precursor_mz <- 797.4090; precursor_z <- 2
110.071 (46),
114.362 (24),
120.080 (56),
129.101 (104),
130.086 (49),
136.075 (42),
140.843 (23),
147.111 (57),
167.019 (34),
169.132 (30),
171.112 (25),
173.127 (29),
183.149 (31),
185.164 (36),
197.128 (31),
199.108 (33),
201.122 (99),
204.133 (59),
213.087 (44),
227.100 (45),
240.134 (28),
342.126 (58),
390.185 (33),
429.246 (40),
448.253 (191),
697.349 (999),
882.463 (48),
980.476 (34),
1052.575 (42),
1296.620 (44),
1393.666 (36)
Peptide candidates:
  VTPN[+0.9840]EGLTVSFPFGK (confidence 90%)
PTMs: deamidation on N4
Chemical formula: C74H112N16O23
Precursor mass error: -3.2 ppm
Protein match: Protein RRP5 homolog (PDCD11, Q14690)
Position in protein: 1240-1254
Neutral mass: 1592.803 Da
Residues whose order the peaks leave open: V1-T2, P3-E5, G6-L7, T8-F11, P12-F13
Labelled peaks:
120.080: imm F
129.101: y_1-H2O
130.086: y_1-NH3
147.111: y_1
171.112: GL internal
173.127: a_2
199.108: TP internal
201.122: b_2
204.133: y_2
213.087: PN[+0.9840] internal
342.126: PN[+0.9840]E internal
448.253: y_4
697.349: y_13 2+
882.463: y_8
1052.575: y_10

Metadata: The sample was sourced from Homo sapiens. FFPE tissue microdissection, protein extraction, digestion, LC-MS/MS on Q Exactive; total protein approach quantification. Recorded for this sample: material: colorectal tissue, microdissected cells (FFPE); clinical group: adenoma. Digested with trypsin. Fragmentation technique: HCD.